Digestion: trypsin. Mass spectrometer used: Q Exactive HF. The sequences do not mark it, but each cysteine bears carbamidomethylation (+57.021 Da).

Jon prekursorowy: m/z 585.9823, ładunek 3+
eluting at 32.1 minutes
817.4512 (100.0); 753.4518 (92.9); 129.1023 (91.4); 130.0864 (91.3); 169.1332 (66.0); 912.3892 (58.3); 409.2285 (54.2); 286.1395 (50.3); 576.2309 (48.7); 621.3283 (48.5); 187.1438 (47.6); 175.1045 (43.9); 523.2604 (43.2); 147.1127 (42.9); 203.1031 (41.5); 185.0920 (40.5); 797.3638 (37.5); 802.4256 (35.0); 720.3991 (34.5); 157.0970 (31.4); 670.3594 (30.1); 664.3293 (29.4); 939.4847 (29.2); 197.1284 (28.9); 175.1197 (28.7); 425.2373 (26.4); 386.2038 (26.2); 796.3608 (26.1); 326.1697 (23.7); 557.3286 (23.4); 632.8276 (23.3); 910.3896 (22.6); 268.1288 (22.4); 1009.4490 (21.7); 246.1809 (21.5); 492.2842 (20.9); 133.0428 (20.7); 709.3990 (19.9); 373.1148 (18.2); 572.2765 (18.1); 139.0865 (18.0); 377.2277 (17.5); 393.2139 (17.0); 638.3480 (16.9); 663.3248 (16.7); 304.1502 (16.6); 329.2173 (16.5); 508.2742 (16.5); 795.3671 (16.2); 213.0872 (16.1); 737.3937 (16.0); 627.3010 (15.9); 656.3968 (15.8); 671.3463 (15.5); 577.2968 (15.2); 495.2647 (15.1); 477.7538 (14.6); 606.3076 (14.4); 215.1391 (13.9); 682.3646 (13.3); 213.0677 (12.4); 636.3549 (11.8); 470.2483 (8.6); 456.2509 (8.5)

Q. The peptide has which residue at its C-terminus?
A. Lysine (K)

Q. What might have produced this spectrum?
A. TTTIKDAAHPVEVM[Oxidation]VK
P(correct): 99%
Competing matches: n/a

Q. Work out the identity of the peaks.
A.
129.1023 y1-H2O
130.0864 y1-NH3
147.1127 y1
169.1332 PV-CO internal
175.1045 a2
185.0920 b2-H2O
187.1438 TI-CO internal
197.1284 PV internal
203.1031 b2
215.1391 TI internal
246.1809 y2
286.1395 b3-H2O
304.1502 b3
326.1697 PVE internal
329.2173 y3-CH4SO
377.2277 y7-CH4SO(2+)
386.2038 KDAA internal
393.2139 y3
409.2285 y7(2+)
425.2373 PVEV internal
470.2483 b9(2+)
477.7538 y8(2+)
492.2842 y4
557.3286 y5-CH4SO
572.2765 PVEVM[Oxidation] internal
606.3076 y11(2+)
621.3283 y5
632.8276 b12(2+)
656.3968 y6-CH4SO
670.3594 y12(2+)
671.3463 PVEVM[Oxidation]V internal
682.3646 b13(2+)
720.3991 y6
753.4518 y7-CH4SO
802.4256 b8
817.4512 y7
939.4847 b9